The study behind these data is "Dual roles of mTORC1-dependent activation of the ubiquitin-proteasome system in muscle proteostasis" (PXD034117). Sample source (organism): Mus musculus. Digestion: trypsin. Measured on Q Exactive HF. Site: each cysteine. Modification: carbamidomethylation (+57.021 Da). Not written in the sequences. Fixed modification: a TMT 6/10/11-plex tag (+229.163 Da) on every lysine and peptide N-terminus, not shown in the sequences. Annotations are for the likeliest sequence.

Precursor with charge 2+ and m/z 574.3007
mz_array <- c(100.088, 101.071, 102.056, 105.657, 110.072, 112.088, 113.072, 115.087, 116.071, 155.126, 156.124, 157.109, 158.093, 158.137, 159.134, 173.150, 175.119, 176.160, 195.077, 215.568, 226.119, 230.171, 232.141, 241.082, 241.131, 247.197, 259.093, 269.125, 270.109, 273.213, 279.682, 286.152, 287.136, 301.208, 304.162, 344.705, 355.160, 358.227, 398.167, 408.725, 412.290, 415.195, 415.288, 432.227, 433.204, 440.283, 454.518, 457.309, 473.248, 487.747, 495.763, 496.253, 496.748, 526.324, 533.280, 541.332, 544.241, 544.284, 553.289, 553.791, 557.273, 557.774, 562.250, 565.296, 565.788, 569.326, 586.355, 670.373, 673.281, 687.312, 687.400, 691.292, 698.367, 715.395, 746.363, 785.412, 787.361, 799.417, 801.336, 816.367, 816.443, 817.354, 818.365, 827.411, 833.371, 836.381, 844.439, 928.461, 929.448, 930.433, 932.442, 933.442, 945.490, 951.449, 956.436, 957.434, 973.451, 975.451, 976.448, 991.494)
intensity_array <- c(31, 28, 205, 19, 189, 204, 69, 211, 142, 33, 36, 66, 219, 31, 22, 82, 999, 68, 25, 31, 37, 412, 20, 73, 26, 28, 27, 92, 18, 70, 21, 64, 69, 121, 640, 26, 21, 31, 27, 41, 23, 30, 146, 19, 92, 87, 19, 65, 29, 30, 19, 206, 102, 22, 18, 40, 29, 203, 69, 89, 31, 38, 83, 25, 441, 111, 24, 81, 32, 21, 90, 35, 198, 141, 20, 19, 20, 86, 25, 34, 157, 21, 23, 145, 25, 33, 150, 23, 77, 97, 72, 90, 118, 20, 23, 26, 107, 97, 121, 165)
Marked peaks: 102.056 (immonium E); 112.088 (immonium R-NH3); 157.109 (y(1)-H2O); 158.093 (y(1)-NH3); 175.119 (y(1)); 230.171 (whole tag); 241.082 (internal EE-H2O); 259.093 (internal EE); 273.213 (a(1)); 286.152 (y(2)-H2O); 287.136 (y(2)-NH3); 301.208 (b(1)); 304.162 (y(2)); 415.195 (y(3)-H2O); 433.204 (y(3)); 440.283 (b(2)-NH3); 457.309 (b(2)); 544.241 (y(4)-H2O); 562.250 (y(4)); 565.296 (parent-H2O^2+); 565.788 (parent-NH3^2+); 569.326 (b(3)-NH3); 586.355 (b(3)); 673.281 (y(5)-H2O); 687.400 (a(4)); 691.292 (y(5)); 698.367 (b(4)-NH3); 715.395 (b(4)); 816.443 (a(5)); 827.411 (b(5)-NH3); 844.439 (b(5))
Putative peptide: AREEEER
How sure: 0.99
Modifications: only the fixed ones | Calculated mass: 1146.5832 Da | Matched intensity: 56% | Neutral mass: 1146.587 Da